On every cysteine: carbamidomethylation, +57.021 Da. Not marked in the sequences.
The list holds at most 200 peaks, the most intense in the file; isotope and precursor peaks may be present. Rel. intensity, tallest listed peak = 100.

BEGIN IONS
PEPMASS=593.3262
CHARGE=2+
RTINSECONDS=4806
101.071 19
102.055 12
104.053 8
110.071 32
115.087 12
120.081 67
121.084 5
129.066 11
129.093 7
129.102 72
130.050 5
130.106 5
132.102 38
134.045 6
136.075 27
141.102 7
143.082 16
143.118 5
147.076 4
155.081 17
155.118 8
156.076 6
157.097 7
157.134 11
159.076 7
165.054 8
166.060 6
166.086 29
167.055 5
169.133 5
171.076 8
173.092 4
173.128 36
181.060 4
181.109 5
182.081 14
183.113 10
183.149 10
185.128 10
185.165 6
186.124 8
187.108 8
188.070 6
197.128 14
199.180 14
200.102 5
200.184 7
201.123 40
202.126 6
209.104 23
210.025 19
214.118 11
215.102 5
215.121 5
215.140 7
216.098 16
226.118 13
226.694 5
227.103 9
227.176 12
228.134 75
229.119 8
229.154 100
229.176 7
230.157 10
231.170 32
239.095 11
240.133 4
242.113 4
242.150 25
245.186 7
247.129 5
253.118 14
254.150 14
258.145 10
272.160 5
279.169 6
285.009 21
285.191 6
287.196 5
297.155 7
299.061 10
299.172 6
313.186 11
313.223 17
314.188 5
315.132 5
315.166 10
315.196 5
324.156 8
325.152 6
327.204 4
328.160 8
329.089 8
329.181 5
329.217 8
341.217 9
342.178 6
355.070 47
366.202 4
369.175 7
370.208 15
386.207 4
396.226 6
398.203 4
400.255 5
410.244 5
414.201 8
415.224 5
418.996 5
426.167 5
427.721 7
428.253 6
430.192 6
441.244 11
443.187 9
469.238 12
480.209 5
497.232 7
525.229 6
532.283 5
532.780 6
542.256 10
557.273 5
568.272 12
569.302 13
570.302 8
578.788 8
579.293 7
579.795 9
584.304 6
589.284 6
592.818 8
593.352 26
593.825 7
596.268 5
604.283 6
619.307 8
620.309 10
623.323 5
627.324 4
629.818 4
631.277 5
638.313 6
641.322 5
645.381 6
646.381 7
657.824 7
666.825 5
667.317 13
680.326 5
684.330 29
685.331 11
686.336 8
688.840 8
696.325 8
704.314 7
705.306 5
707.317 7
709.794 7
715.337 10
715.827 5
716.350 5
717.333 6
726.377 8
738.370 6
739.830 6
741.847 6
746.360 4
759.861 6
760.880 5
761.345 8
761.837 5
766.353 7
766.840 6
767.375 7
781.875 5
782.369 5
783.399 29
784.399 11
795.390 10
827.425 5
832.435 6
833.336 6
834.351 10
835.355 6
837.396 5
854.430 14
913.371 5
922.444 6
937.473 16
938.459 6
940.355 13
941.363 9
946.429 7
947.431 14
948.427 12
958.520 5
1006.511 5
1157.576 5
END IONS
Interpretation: AAVQAQDVATVL
Est. probability: 99%
Modified residues: none | Formula: C51H88N14O18 | Calculated monoisotopic mass: 1184.6401 Da | Bond coverage: 10 of 11 | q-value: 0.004
Assignments:
y1 132.102
y2 231.170
b2 143.082
b3 242.150
b4 370.208
b5 441.244
b6 569.302
b7 684.330
b8 783.399
b9 854.430
b10-H2O 937.473
b10-NH3 938.459
a2 115.087
Q immonium 101.071
b6 isotope 570.302
b7 isotope 685.331
b7 2nd isotope 686.336
b8 isotope 784.399

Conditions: Species: Homo sapiens. Sample conditions: material: prefrontal cortex, sarkosyl-insoluble filament extract; clinical group: FTLD-TDP type C; extract: sarkosyl-insoluble, chymotrypsin digest; fraction: 2. The proteins underwent chymotrypsin digestion. How were the spectra acquired? On Q Exactive Plus, using HCD.